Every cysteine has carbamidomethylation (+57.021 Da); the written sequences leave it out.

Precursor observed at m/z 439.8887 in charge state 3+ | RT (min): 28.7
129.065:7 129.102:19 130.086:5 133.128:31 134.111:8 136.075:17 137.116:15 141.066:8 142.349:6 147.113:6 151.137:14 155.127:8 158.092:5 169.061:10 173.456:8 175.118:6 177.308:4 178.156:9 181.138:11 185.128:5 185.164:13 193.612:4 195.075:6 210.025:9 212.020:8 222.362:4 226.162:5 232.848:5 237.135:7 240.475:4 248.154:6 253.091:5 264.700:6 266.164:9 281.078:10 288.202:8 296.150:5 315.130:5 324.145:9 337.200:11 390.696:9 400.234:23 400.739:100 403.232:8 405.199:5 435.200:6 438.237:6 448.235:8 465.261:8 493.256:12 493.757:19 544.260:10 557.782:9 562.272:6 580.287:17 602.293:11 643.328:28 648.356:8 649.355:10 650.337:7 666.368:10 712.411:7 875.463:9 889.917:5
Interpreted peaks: y1 at 151.14, y2 at 266.16, y3 at 337.20, y4 at 465.26, y5 at 580.29, y6 at 712.41, y7 at 875.46, y7^2 at 438.24, b3 at 315.13, y1-18 at 133.13, y1-17 at 134.11, y2-18 at 248.15, y4-17 at 448.24, y5-18 at 562.27, y8-18^2 at 493.26, y8-17^2 at 493.76, y9-18^2 at 557.78, b2-17 at 169.06, a2 at 158.09, imm Y at 136.08
Candidates:
  NAEQYK[Label:2H(4)]DQADK[Label:2H(4)] | 99%
Mods: a SILAC label on K6 and a SILAC label on K11
Elemental formula: C54H76[2H]8N16O22
Theoretical neutral mass: 1316.6448 Da
Error: -0.4 ppm
Share of listed intensity explained: 32%
Backbone bonds with an ion: 8 of 10
Protein match: Myosin-9 (MYH9, P35579)
Residues: 1857-1867
Precursor neutral mass: 1316.644 Da

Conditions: Taxon: Homo sapiens. Protein digestion was performed with trypsin. Data were collected with HCD fragmentation on Orbitrap Fusion.